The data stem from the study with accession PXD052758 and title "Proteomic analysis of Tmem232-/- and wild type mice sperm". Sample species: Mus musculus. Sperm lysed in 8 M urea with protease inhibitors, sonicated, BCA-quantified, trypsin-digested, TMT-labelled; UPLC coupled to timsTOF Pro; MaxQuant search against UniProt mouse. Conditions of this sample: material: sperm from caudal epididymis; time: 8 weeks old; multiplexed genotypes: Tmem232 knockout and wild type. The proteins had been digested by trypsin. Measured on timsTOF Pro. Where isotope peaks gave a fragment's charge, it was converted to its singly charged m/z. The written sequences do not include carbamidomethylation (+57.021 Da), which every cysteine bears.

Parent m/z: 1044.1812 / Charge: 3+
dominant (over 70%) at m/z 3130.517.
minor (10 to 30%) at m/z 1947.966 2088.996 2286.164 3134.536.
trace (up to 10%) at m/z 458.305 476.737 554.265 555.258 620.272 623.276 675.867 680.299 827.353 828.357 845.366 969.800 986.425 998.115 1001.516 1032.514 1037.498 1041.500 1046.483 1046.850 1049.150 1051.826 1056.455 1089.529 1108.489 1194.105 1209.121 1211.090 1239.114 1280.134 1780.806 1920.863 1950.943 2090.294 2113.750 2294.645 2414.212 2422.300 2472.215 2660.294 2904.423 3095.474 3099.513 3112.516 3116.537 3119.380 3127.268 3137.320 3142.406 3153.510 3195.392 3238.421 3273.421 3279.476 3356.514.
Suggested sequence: EPPFTSGEPIQPQENEPLCNATHVGILR
P(correct): 90%
Modified residues: only the fixed ones
Chemical formula: C136H212N38O45S
Theoretical neutral mass: 3129.5189 Da
Precursor mass error: +0.9 ppm
Share of listed intensity explained: 57%
Cleavages seen: 8 of 27
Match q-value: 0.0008
Protein match: Actin-like 11 (Actl11, Q9D5V1)
Residues: 708-735
Observed mass: 3129.522 Da
Order taken from the database: E1-P2, P3-F4, G7-E8, P9-Q11, P12-E16, P17-V24, G25-R28
Peak assignments:
3130.517	precursor
2286.164	y20
1947.966	y17
2904.423	y26
1280.134	y23^2
845.366	b8
2660.294	y24
2472.215	y22
827.353	b8-H2O
675.867	y12^2
1037.498	b10-H2O
554.265	b5-H2O
458.305	y4
1780.806	b16